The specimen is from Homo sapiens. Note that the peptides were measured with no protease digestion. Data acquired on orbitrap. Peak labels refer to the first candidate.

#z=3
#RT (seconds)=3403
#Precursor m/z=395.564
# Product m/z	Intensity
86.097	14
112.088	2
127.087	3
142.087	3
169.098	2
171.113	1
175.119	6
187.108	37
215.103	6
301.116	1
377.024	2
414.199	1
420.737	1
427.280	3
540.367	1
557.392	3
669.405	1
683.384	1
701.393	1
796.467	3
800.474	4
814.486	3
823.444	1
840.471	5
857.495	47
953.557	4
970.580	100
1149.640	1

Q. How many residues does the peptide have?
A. A total of 10 residues.

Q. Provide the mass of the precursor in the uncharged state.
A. 1183.670 Da, which is the difference m/z − 1.00728 multiplied by 3.

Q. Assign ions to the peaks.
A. y1 175.119; y4 557.392; y6 800.474; y7 857.495; y8 970.580; b2 215.103; y3-NH3 427.280; y4-NH3 540.367; y5-NH3 669.405; y7-NH3 840.471; y7-NH3++ 420.737; y8-NH3 953.557; a2 187.108; internal-IG 171.113; internal-GNE 301.116; internal-IGNE 414.199; imm. L/I 86.097; imm. R-NH3 112.088

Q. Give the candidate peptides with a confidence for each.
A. DVIGNEILRR
P(correct): 99%

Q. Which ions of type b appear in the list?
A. b2.

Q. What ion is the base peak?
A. You are looking at y8 at m/z 970.580, which corresponds to the last 8 residues (IGNEILRR), charge 1+.